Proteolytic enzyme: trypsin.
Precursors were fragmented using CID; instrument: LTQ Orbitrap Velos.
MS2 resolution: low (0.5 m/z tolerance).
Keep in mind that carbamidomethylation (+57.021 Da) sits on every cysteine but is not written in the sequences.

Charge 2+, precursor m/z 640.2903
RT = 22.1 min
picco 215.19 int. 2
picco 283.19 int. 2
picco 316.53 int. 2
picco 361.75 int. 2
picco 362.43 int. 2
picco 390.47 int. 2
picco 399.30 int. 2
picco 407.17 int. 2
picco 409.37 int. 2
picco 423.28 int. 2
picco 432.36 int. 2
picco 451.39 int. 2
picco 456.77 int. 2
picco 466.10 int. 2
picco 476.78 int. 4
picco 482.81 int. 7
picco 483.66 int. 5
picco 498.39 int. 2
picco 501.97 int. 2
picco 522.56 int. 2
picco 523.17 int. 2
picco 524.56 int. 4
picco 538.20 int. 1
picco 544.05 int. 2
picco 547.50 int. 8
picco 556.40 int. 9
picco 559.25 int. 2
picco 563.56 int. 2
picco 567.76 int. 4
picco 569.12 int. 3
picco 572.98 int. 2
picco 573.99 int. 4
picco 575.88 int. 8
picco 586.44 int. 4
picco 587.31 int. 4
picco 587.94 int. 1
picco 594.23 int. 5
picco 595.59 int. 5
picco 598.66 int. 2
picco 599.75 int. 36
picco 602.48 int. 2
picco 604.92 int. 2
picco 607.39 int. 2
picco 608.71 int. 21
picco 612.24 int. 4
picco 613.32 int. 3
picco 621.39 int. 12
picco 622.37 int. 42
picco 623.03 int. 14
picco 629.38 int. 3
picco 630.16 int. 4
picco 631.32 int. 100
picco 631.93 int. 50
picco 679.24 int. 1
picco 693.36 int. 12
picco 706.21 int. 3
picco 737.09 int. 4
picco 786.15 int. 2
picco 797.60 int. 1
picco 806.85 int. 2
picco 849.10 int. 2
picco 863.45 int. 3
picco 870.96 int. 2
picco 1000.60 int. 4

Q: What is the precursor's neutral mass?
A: It comes to 1278.566 Da, via (m/z − 1.00728) × 2.

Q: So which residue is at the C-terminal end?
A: The residue is arginine (R).

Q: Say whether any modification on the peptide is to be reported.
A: Yes; oxidation on M8.

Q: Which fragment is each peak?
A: y3 at 409.37, y8^2 at 482.81, y9^2 at 547.50, y4 at 556.40, y10^2 at 575.88, b6 at 587.31, precursor-H2O^2 at 631.32, y5 at 693.36, b7-H2O at 706.21, y7 at 863.45

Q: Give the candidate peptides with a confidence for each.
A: EGETGLHM(+15.99)FSR [very high]

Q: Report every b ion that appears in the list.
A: b6.

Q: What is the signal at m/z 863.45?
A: You are looking at y7 at m/z 863.45, which corresponds to the last 7 residues (GLHMFSR), charge 1+.

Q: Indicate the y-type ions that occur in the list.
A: y3, y4, y5, y7, y8, y9 and y10.

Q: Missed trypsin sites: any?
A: Zero missed sites.